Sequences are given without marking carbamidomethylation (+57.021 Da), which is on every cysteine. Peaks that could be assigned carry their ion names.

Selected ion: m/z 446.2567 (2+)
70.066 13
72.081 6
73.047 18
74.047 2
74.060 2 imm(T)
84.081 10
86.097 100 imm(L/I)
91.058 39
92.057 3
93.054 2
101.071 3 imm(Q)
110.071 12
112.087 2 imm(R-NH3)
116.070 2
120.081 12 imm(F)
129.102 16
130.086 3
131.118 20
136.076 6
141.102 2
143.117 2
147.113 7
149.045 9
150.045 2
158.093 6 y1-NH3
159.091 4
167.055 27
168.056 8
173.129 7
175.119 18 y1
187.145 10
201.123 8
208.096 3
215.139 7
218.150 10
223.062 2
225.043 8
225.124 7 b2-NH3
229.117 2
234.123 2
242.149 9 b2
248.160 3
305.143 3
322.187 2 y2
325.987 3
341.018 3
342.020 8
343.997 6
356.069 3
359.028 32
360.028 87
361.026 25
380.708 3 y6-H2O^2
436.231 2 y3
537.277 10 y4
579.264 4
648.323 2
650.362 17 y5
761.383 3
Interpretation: LQLTNFR
Est. probability: 0.98
Explained intensity: 30% | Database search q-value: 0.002 | Precursor neutral mass: 890.499 Da

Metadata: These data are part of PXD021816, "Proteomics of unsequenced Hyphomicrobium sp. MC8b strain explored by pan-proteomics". Source species: Hyphomicrobium sp. MC8b. Sample conditions: strain: MC8b; material: cells; medium: mineral minimal medium; time: exponential phase; genome: PRJEB40967. The digest was prepared with trypsin. Acquisition was done on Q Exactive HF.